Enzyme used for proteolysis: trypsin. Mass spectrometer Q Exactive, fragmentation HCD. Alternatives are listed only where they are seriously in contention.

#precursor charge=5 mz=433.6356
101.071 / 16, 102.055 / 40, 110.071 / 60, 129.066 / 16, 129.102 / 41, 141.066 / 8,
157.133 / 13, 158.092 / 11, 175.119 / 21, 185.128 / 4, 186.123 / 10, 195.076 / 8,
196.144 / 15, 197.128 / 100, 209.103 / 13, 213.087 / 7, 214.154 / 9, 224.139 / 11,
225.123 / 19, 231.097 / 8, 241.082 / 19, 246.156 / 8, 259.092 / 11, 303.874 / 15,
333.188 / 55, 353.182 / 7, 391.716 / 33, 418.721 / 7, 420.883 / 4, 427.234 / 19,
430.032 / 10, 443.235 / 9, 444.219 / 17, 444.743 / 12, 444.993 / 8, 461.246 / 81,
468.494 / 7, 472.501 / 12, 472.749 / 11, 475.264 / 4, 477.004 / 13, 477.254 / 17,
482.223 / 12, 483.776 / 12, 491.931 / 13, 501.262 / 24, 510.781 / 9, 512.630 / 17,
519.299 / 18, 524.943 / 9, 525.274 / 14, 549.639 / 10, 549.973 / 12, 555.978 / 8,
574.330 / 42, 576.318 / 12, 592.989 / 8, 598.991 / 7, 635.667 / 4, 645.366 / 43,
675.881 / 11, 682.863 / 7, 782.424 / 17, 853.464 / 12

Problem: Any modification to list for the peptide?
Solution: Negative.

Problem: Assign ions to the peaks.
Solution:
  175.119 y(1) +R
  246.156 y(2) +A
  333.188 y(3) +S
  461.246 y(4) +Q
  574.330 y(5) +L
  645.366 y(6) +A
  782.424 y(7) +H
  391.716 y(7)++
  853.464 y(8) +A
  427.234 y(8)++
  483.776 y(9)++ +L
  519.299 y(10)++ +A
  576.318 y(11)++ +N
  675.881 y(13)++ +AK
  512.630 y(15)+++ +GK
  158.092 y(1)-NH3
  443.235 y(4)-H2O
  444.219 y(4)-NH3
  418.721 y(8)-NH3++
  475.264 y(9)-NH3++
  510.781 y(10)-NH3++
  224.139 b(2)-H2O
  225.123 b(2)-NH3
  353.182 b(3)-H2O
  482.223 b(4)-H2O
  682.863 b(13)-H2O++
  101.071 a(1)
  214.154 a(2)
  430.032 precursor-H2O^5
  157.133 internal AL-CO
  185.128 internal AL
  186.123 internal GK
  209.103 internal AH
  231.097 internal EE-CO
  241.082 internal EE-H2O
  259.092 internal EE
  102.055 imm. E
  110.071 imm. H

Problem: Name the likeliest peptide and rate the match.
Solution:
1. QLEEEGKAKNALAHALQSAR | confident

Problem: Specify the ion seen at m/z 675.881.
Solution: m/z 675.881 is identified as y(13)++, representing the last 13 residues (AKNALAHALQSAR), charge 2+.